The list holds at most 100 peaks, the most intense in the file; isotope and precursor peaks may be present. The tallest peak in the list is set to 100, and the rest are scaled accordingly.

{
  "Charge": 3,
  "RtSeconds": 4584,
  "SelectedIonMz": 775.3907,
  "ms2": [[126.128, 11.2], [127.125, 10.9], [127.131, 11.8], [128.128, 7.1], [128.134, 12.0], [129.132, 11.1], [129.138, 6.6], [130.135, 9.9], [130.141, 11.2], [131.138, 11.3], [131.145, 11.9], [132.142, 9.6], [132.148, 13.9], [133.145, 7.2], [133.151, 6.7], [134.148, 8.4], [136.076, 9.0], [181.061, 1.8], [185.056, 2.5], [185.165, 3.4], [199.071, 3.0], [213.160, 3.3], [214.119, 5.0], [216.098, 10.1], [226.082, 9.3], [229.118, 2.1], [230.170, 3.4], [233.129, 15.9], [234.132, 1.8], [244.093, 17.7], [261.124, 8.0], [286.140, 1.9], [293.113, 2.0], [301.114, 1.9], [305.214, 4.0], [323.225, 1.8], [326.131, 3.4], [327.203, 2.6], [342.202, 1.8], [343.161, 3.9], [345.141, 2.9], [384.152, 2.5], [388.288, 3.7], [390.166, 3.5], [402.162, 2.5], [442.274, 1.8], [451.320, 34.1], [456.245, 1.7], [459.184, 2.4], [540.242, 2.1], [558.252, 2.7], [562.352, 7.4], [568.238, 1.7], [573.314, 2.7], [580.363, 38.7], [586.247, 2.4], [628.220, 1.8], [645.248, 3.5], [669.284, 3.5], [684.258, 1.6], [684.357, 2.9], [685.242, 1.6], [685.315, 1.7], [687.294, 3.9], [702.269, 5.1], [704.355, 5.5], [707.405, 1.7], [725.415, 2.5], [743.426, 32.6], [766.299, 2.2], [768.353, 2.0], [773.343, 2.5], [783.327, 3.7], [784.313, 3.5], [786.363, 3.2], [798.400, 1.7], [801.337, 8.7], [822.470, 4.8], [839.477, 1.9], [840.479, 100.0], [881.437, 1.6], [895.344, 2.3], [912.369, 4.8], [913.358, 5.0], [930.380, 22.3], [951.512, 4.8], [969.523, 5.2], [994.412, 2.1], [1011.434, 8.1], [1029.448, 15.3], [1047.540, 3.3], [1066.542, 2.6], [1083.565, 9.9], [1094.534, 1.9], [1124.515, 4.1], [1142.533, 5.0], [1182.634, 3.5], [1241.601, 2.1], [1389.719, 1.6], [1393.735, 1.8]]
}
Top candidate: NETGGGEGVEVLVNEPYEK(+304.21) (secure)
PTMs: a TMTpro tag on K19
Formula: C94[13C]7H159N23[15N]2O37
Precursor error: -0.1 ppm
Bonds covered: 16 of 18
Fragment ions: 126.13 reporter, 127.13 reporter, 127.13 reporter, 128.13 reporter, 128.13 reporter, 129.13 reporter, 129.14 reporter, 130.14 reporter, 130.14 reporter, 131.14 reporter, 131.15 reporter, 132.14 reporter, 132.15 reporter, 133.15 reporter, 133.15 reporter, 134.15 reporter, 136.08 imm Y, 185.17 internal-VL-CO, 213.16 internal-VL, 214.12 internal-VN, 216.10 a2, 226.08 b2-H2O, 229.12 internal-VE, 233.13 internal-PY-CO, 234.13 internal-PY-CO isotope, 244.09 b2, 261.12 internal-PY, 286.14 internal-EGV, 293.11 internal-YE, 301.11 internal-GGGE, 305.21 tag ion, 327.20 internal-LVN, 342.20 internal-EVL, 343.16 internal-VNE, 345.14 b3, 384.15 b4-H2O, 390.17 internal-EPY, 402.16 b4, 451.32 y1, 456.25 internal-LVNE, 459.18 b5, 562.35 y2-H2O, 580.36 y2, 628.22 b7-NH3, 645.25 b7, 684.26 b8-H2O, 685.24 b8-NH3, 702.27 b8, 725.42 y3-H2O, 743.43 y3, 773.34 a9, 783.33 b9-H2O, 784.31 b9-NH3, 801.34 b9, 822.47 y4-H2O, 840.48 y4, 912.37 b10-H2O, 913.36 b10-NH3, 930.38 b10, 951.51 y5-H2O, 969.52 y5, 1011.43 b11-H2O, 1029.45 b11, 1066.54 y6-NH3, 1083.57 y6, 1124.52 b12-H2O, 1142.53 b12, 1182.63 y7, 1241.60 b13

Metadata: Species: Rattus norvegicus. Recorded for this sample: material: hippocampus; time: young adult (8 weeks old at start); tmt mix: ethanol gavage and water gavage rats; fraction: 3. The peptides result from digestion with trypsin. The instrument was Q Exactive HF.